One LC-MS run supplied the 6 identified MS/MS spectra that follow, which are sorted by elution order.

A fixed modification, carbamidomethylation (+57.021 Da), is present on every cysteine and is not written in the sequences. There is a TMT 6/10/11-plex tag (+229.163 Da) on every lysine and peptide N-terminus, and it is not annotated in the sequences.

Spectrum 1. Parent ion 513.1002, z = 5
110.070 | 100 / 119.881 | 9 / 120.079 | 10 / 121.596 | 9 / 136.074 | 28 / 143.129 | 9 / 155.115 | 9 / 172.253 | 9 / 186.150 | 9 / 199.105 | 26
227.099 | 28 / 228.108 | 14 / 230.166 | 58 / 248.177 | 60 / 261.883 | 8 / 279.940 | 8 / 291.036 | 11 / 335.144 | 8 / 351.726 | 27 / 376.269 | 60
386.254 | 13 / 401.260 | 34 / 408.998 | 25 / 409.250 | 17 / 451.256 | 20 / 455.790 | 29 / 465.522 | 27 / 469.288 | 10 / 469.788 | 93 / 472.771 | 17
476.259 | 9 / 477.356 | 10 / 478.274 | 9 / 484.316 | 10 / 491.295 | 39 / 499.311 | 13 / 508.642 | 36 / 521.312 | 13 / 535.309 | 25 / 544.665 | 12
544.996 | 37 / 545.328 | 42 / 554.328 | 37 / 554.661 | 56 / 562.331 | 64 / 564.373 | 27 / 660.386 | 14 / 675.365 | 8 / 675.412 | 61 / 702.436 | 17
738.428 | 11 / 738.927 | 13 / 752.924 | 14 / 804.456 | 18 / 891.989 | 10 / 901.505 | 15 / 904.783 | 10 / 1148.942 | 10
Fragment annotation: 376.269 y_1 +K, 491.295 y_2 +D, 562.331 y_3 +A, 675.412 y_4 +L, 804.456 y_5 +E, 901.505 y_6 +P, 451.256 y_6^2+, 351.726 b_2^2+ +KD, 401.260 b_3^2+ +V, 469.788 b_4^2+ +H, 535.309 b_5^2+ +M, 508.642 b_7^3+ +PK, 554.328 b_8^3+ +H, 738.428 y_9-NH3^2+, 199.105 int. PE-CO, 227.099 int. PE, 110.070 imm H, 230.166 whole tag, 554.661 b_8^3+ iso1, 738.927 y_9-NH3^2+ iso1
Matches:
- KDVHMPKHPELADK | near certain, 99%
Theoretical neutral mass: 2560.4971 Da; Mass error: -12.7 ppm; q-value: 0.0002; Stretches of unproven order: K1-D2, P6-K7

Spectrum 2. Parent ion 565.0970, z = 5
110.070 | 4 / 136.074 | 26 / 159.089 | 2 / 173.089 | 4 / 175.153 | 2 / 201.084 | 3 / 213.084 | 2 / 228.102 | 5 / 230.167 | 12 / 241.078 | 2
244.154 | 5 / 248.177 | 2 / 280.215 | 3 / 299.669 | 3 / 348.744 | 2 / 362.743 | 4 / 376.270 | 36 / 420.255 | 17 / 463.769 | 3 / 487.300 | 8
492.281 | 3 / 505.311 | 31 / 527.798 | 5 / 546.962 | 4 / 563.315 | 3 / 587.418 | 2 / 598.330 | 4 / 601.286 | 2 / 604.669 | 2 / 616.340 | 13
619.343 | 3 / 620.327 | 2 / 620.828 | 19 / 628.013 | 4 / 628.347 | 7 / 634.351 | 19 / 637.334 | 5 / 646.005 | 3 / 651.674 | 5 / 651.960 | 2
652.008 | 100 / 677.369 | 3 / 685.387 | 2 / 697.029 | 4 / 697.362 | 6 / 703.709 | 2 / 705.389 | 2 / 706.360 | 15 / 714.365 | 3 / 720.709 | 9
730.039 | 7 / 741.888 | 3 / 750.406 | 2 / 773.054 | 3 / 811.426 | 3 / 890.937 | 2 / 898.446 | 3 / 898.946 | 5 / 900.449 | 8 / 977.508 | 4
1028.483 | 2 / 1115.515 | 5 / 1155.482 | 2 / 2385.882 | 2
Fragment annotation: 376.270 y_1 +K, 505.311 y_2 +E, 634.351 y_3 +E, 705.389 y_4 +A, 587.418 b_1 +K, 362.743 b_2^2+ +H, 420.255 b_3^2+ +D, 463.769 b_4^2+ +S, 492.281 b_5^2+ +G, 527.798 b_6^2+ +A, 563.315 b_7^2+ +A, 620.828 b_8^2+ +D, 677.369 b_9^2+ +L, 741.888 b_10^2+ +E, 546.962 b_11^3+ +R, 977.508 b_14^2+ +VTD, 652.008 b_14^3+, 706.360 b_15^3+ +Y, 730.039 b_16^3+ +A, 773.054 b_17^3+ +E, 487.300 y_2-H2O, 244.154 y_2-H2O^2+, 616.340 y_3-H2O, 811.426 b_11-NH3^2+, 173.089 int. AE-CO, 201.084 int. AE, 110.070 imm H, 136.074 imm Y, 230.167 whole tag
Matches:
- KHDSGAADLERVTDYAEEK | near certain, 99%
Theoretical neutral mass: 2820.4862 Da; Mass error: -13.3 ppm; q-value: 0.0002; Protein match: Huntingtin-interacting protein K (Hypk, Q9CR41); Stretches of unproven order: V12-D14

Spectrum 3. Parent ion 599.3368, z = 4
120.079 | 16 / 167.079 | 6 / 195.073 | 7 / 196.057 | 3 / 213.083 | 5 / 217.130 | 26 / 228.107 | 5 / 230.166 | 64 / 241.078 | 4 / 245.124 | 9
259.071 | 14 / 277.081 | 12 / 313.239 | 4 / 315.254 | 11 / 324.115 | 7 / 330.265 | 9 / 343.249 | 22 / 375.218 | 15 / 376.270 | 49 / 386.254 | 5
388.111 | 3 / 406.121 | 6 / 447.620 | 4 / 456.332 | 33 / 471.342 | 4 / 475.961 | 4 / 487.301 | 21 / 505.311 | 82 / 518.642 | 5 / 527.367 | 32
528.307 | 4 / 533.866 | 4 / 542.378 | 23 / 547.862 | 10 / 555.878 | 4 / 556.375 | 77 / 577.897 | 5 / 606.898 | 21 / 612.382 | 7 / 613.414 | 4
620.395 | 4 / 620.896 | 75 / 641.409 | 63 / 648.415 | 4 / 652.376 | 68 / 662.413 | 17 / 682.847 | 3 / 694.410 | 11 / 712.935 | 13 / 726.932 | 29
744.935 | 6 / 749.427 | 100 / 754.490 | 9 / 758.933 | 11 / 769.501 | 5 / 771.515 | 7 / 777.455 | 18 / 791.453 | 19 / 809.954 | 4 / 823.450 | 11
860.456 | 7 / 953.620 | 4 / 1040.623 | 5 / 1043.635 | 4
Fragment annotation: 376.270 y_1 +K, 505.311 y_2 +E, 652.376 y_3 +F, 749.427 y_4 +P, 375.218 y_4^2+, 343.249 b_1 +L, 456.332 b_2 +L, 527.367 b_3 +A, 641.409 b_4 +N, 754.490 b_5 +L, 556.375 b_6^2+ +K, 620.896 b_7^2+ +E, 694.410 b_8^2+ +M(ox), 758.933 b_9^2+ +E, 823.450 b_10^2+ +E, 487.301 y_2-H2O, 860.456 y_5-H2O, 547.862 b_6-NH3^2+, 612.382 b_7-NH3^2+, 315.254 a_1, 613.414 a_4, 217.130 int. PF-CO, 245.124 int. PF, 259.071 int. EM(ox)-H2O, 277.081 int. EM(ox), 388.111 int. EM(ox)E-H2O, 406.121 int. EM(ox)E, 471.342 int. LK, 120.079 imm F, 230.166 whole tag
Matches:
- LLANLKEM(ox)EEPFEK | near certain, 99%
Theoretical neutral mass: 2393.3485 Da; Mass error: -12.7 ppm; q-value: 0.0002; Protein match: Adenylosuccinate lyase (Adsl, P54822); Stretches of unproven order: none

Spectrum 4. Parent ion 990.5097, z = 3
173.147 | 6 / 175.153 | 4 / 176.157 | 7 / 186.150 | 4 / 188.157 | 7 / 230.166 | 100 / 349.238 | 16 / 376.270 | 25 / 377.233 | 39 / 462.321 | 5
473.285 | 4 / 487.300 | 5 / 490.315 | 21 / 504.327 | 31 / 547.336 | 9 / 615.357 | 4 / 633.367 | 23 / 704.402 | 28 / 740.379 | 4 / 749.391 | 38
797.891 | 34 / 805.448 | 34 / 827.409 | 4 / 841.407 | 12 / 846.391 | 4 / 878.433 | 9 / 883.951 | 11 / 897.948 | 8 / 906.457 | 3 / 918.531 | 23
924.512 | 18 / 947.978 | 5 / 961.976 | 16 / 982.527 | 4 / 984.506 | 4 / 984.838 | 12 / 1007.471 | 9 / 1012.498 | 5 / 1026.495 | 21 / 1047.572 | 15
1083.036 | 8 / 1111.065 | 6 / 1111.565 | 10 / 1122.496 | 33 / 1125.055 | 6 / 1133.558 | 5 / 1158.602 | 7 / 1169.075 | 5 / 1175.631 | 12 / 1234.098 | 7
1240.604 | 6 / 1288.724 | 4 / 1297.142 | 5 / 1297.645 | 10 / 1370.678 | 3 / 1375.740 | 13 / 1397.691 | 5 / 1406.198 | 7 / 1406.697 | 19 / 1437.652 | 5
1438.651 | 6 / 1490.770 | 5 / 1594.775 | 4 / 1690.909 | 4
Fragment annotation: 376.270 y_1 +K, 504.327 y_2 +Q, 633.367 y_3 +E, 704.402 y_4 +A, 805.448 y_5 +T, 918.531 y_6 +L, 1047.572 y_7 +E, 1175.631 y_8 +Q, 1375.740 y_10 +SL, 1490.770 y_11 +D, 924.512 y_12^2+ +K, 1111.065 y_15^2+ +EED, 1240.604 y_18^2+ +GSD, 827.409 y_18^3+, 1297.142 y_19^2+ +L, 377.233 b_1 +F, 490.315 b_2 +L, 547.336 b_3 +G, 749.391 b_5 +SD, 878.433 b_6 +E, 1007.471 b_7 +E, 1122.496 b_8 +D, 740.379 b_9^2+ +K, 1594.775 b_10 +D, 797.891 b_10^2+, 841.407 b_11^2+ +S, 897.948 b_12^2+ +L, 961.976 b_13^2+ +Q, 1026.495 b_14^2+ +E, 1083.036 b_15^2+ +L, 1133.558 b_16^2+ +T, 1169.075 b_17^2+ +A, 487.300 y_2-NH3, 615.357 y_3-H2O, 1158.602 y_8-NH3, 1125.055 b_16-NH3^2+, 349.238 a_1, 462.321 a_2, 984.506 p-H2O^3+, 984.838 p-NH3^3+, 473.285 int. DK, 230.166 whole tag, 1111.565 y_15^2+ iso1, 1297.645 y_19^2+ iso1
Matches:
- FLGSDEEDKDSLQELTAEQK | near certain, 99%
Theoretical neutral mass: 2968.5486 Da; Mass error: -13.9 ppm; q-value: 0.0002; Stretches of unproven order: S4-D5

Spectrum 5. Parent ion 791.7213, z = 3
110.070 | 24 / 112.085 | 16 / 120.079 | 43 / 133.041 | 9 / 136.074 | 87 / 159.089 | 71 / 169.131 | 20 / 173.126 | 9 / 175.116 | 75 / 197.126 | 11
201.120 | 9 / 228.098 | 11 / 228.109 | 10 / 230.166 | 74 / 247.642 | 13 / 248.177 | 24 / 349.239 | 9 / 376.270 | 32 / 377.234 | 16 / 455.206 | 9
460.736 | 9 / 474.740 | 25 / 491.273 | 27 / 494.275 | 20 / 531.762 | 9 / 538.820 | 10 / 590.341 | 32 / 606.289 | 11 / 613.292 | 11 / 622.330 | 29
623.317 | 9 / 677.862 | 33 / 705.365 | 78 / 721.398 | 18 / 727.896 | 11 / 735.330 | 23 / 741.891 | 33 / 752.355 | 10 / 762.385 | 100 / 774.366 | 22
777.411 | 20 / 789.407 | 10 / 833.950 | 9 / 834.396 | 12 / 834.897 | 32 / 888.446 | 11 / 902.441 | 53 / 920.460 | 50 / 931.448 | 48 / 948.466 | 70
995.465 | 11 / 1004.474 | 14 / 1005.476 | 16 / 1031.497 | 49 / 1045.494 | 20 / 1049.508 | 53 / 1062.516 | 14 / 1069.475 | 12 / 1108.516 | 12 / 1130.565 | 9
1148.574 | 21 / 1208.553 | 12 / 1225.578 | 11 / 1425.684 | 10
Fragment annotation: 175.116 y_1 +R, 494.275 y_3 +YR, 247.642 y_3^2+, 623.317 y_4 +E, 752.355 y_5 +E, 474.740 y_7^2+ +PV, 1062.516 y_8 +N, 531.762 y_8^2+, 1225.578 y_9 +Y, 613.292 y_9^2+, 834.897 y_13^2+, 377.234 b_1 +F, 491.273 b_2 +N, 590.341 b_3 +V, 705.365 b_4 +D, 762.385 b_5 +G, 948.466 b_6 +W, 1049.508 b_7 +T, 1148.574 b_8 +V, 1425.684 b_10 +YN, 606.289 y_4-NH3, 735.330 y_5-NH3, 834.396 y_6-NH3, 1045.494 y_8-NH3, 1208.553 y_9-NH3, 1031.497 b_7-H2O, 1130.565 b_8-H2O, 349.239 a_1, 169.131 int. PV-CO, 173.126 int. TV-CO, 197.126 int. PV, 201.120 int. TV, 455.206 int. PVEE, 774.366 int. PVEEYR, 112.085 imm R-NH3, 120.079 imm F, 136.074 imm Y, 159.089 imm W, 230.166 whole tag
Matches:
- FNVDGWTVYNPVEEYRR | near certain, 99%
Theoretical neutral mass: 2372.1752 Da; Mass error: -14.0 ppm; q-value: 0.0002; Stretches of unproven order: P11-V12, Y15-R16
Likely co-fragmented peptide: TYQVCNVFESSQNNWLR (3+), giving 622.330 b_3, 721.398 b_4, 995.465 b_6, 1004.474 y_8

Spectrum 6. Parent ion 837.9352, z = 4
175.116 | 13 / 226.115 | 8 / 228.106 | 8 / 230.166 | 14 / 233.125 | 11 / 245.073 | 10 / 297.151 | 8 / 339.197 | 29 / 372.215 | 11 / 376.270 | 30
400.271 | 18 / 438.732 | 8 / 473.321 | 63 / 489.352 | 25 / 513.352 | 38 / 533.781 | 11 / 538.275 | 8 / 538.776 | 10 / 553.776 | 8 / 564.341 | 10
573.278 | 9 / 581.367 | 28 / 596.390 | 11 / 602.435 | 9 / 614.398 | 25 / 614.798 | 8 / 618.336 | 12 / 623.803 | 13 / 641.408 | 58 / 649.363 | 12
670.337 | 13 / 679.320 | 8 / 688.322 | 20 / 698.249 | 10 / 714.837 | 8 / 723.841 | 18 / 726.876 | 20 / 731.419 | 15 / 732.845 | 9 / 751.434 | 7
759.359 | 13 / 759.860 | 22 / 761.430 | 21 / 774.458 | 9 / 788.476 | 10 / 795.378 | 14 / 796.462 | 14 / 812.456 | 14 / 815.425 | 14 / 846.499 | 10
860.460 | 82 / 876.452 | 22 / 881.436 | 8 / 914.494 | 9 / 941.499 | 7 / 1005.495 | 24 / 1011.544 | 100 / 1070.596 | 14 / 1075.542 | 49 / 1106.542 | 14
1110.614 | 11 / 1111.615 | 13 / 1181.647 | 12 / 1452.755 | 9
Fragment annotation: 175.116 y_1 +R, 581.367 y_5, 815.425 y_7 +SM(ox), 1075.542 y_9 +PY, 538.275 y_9^2+, 400.271 b_2 +AV, 513.352 b_3 +L, 614.398 b_4 +T, 761.430 b_5 +M(ox), 876.452 b_6 +D, 1005.495 b_7 +E, 1106.542 b_8 +T, 564.341 y_5-NH3, 751.434 y_7-CH4SO, 914.494 y_8-CH4SO, 1011.544 y_9-CH4SO, 1110.614 y_10-CH4SO, 1181.647 y_11-CH4SO, 596.390 b_4-H2O, 812.456 b_6-CH4SO, 941.499 b_7-CH4SO, 230.166 whole tag, 538.776 y_9^2+ iso1, 1111.615 y_10-CH4SO iso1
Matches:
- AVLTM(ox)DETGTEAAAATVLLAVPYSM(ox)PPIVR | very likely, 90%
Theoretical neutral mass: 3347.7560 Da; Mass error: -13.2 ppm; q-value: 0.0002; Protein match: Serine (or cysteine) peptidase inhibitor, clade A, member 1C (Serpina1c, A0A0R4J0X5); Stretches of unproven order: A1-V2, G9-V21, P22-Y23, S24-M25, P26-V29

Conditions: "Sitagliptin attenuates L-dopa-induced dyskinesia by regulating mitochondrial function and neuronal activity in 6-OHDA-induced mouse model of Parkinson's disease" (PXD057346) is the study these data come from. Taxonomy: Mus musculus. Digestion enzyme: trypsin. The spectra come from Orbitrap Exploris 240, and fragmentation was by HCD.